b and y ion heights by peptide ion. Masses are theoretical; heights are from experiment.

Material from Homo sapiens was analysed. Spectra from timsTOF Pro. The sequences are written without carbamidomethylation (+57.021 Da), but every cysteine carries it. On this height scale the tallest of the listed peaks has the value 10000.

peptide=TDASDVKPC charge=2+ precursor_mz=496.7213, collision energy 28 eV
<pre>
mass=217.08;height=8403 "b2"
mass=276.10;height=1868 "y2"
mass=404.20;height=1868 "y3"
mass=490.18;height=1713 "b5"
mass=503.26;height=6577 "y4"
mass=618.29;height=3579 "y5"
mass=705.32;height=10000 "y6"
mass=776.36;height=9609 "y7"
mass=814.39;height=4785 "b8"
mass=891.39;height=5254 "y8"
</pre>

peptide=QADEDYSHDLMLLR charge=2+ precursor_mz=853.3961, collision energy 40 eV
<pre>
mass=401.29;height=4971 "y3"
mass=444.17;height=5029 "b4"
mass=532.33;height=3955 "y4"
mass=645.41;height=10000 "y5"
mass=722.26;height=4067 "b6"
mass=760.44;height=4124 "y6"
mass=809.29;height=4858 "b7"
mass=897.50;height=1526 "y7"
mass=984.53;height=4746 "y8"
mass=1061.38;height=2260 "b9"
mass=1147.59;height=6382 "y9"
mass=1174.46;height=4407 "b10"
mass=1262.62;height=3560 "y10"
</pre>

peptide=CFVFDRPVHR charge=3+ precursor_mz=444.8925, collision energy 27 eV
<pre>
mass=308.11;height=5254 "b2"
mass=332.70;height=5859 "y5++"
mass=390.22;height=7173 "y6++"
mass=411.25;height=2576 "y3"
mass=413.19;height=6816 "b6++"
mass=463.75;height=6665 "y7++"
mass=508.30;height=10000 "y4"
mass=513.29;height=9243 "y8++"
mass=586.82;height=3586 "y9++"
mass=664.40;height=5557 "y5"
mass=926.50;height=2424 "y7"
</pre>

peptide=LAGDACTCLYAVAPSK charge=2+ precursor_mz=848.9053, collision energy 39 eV
<pre>
mass=331.20;height=7905 "y3"
mass=357.18;height=9141 "b4"
mass=402.23;height=9521 "y4"
mass=428.21;height=10000 "b5"
mass=572.34;height=4666 "y6"
mass=588.24;height=9619 "b6"
mass=689.29;height=8379 "b7"
mass=735.40;height=4951 "y7"
mass=1008.52;height=8286 "y9"
mass=1109.57;height=5903 "y10"
mass=1125.47;height=6953 "b10"
mass=1196.51;height=3333 "b11"
mass=1269.60;height=1047 "y11"
</pre>

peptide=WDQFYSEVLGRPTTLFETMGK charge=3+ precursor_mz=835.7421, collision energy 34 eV
<pre>
mass=430.17;height=6436 "b3"
mass=562.79;height=6436 "y10++"
mass=565.27;height=4714 "y5"
mass=577.24;height=4458 "b4"
mass=669.35;height=5352 "y12++"
mass=725.89;height=3884 "y13++"
mass=825.42;height=10000 "y7"
mass=839.95;height=4458 "y15++"
mass=926.47;height=573 "y8"
mass=964.99;height=6689 "y17++"
mass=1035.50;height=5732 "b17++"
mass=1038.53;height=8027 "y18++"
mass=1102.56;height=5034 "y19++"
mass=1124.57;height=3376 "y10"
mass=1151.55;height=5288 "b19++"
mass=1160.07;height=4331 "y20++"
</pre>

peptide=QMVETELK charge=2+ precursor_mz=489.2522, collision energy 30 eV
<pre>
mass=260.11;height=951 "b2"
mass=260.20;height=1400 "y2"
mass=389.24;height=2115 "y3"
mass=488.22;height=705 "b4"
mass=490.29;height=4380 "y4"
mass=589.27;height=780 "b5"
mass=619.33;height=10000 "y5"
mass=718.31;height=577 "b6"
mass=718.40;height=6035 "y6"
mass=831.39;height=994 "b7"
mass=849.44;height=1410 "y7"
</pre>

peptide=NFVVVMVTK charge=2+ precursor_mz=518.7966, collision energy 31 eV
<pre>
mass=248.16;height=8882 "y2"
mass=361.19;height=5732 "b3"
mass=460.26;height=10000 "b4"
mass=478.27;height=5732 "y4"
mass=559.32;height=5176 "b5"
mass=577.34;height=5522 "y5"
mass=676.41;height=9858 "y6"
mass=775.47;height=6855 "y7"
</pre>

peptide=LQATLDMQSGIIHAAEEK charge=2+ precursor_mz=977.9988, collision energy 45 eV
<pre>
mass=242.15;height=6484 "b2"
mass=276.16;height=8691 "y2"
mass=313.19;height=6484 "b3"
mass=405.20;height=7656 "y3"
mass=414.23;height=6274 "b4"
mass=476.24;height=3655 "y4"
mass=547.27;height=10000 "y5"
mass=642.35;height=9102 "b6"
mass=684.33;height=9312 "y6"
mass=773.39;height=4207 "b7"
mass=797.42;height=8276 "y7"
mass=901.44;height=6968 "b8"
mass=967.52;height=4758 "y9"
mass=1045.50;height=8276 "b10"
mass=1054.55;height=3794 "y10"
mass=1158.58;height=2966 "b11"
mass=1182.61;height=2620 "y11"
mass=1271.67;height=2207 "b12"
mass=1313.65;height=8276 "y12"
mass=1408.73;height=5034 "b13"
mass=1428.68;height=1793 "y13"
mass=1479.76;height=4622 "b14"
</pre>

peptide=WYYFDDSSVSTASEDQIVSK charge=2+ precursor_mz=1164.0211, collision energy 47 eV
<pre>
mass=234.14;height=10000 "y2"
mass=350.15;height=8984 "b2"
mass=513.21;height=7266 "b3"
mass=890.34;height=5234 "b6"
mass=905.46;height=2812 "y8"
mass=976.49;height=9375 "y9"
mass=1077.54;height=6406 "y10"
mass=1164.57;height=5703 "y11"
mass=1350.67;height=5156 "y13"
mass=1509.62;height=3438 "b13"
</pre>

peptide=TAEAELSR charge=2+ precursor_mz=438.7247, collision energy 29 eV
<pre>
mass=375.24;height=7676 "y3"
mass=504.28;height=2490 "y4"
mass=575.31;height=10000 "y5"
mass=615.30;height=2241 "b6"
mass=704.36;height=4897 "y6"
mass=775.39;height=3901 "y7"
</pre>

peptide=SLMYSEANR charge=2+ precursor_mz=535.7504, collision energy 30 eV
<pre>
mass=289.16;height=8047 "y2"
mass=489.24;height=7012 "y4"
mass=576.27;height=7124 "y5"
mass=739.34;height=10000 "y6"
mass=870.38;height=4941 "y7"
</pre>